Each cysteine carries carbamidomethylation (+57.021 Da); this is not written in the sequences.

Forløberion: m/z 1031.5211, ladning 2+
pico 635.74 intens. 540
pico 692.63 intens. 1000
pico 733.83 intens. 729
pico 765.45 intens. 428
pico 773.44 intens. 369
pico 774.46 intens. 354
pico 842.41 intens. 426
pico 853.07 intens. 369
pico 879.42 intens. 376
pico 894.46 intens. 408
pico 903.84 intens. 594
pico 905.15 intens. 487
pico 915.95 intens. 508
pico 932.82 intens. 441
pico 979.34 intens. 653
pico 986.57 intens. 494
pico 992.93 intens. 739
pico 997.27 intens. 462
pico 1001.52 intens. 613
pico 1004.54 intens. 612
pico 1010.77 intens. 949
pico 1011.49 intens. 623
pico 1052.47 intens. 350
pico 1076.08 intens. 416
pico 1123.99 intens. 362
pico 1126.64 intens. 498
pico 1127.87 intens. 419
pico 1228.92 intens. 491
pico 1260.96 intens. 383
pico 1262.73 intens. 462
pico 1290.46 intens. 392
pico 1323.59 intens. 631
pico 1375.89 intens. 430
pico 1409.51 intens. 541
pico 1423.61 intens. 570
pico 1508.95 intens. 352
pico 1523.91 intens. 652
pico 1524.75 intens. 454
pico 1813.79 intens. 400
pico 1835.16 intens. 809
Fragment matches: 765.45: y7, 894.46: y8 +E, 1052.47: y10 +SA, 1523.91: y14, 1835.16: y17 +LVV, 1010.77: b9, 1524.75: y14+i
Proposed sequence: VQLVVNEEVSAEAFAEAEK, good, 90%
Modified residues: none; Chemical formula: C90H144N22O33; Explained intensity: 19%; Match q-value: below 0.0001; Protein: Aspartate--tRNA ligase (aspS, A0AAC9QTV8); Species: Eubacterium limosum; Residues the ladder does not order: V1-Q2, L3-V5, N6-V9, S10-A11, A13-K19

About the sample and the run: Taxonomy: Eubacterium limosum. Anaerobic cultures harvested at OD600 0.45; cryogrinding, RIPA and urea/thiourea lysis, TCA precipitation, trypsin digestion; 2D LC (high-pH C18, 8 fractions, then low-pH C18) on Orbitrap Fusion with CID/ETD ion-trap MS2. The sample: strain: ATCC 8486; material: cells; medium: defined medium with 50 mM proline betaine; treatment: growth substrate proline betaine. enzyme=trypsin. Run on Orbitrap Fusion. Fragment masses are of low resolution, good to about 0.5 m/z.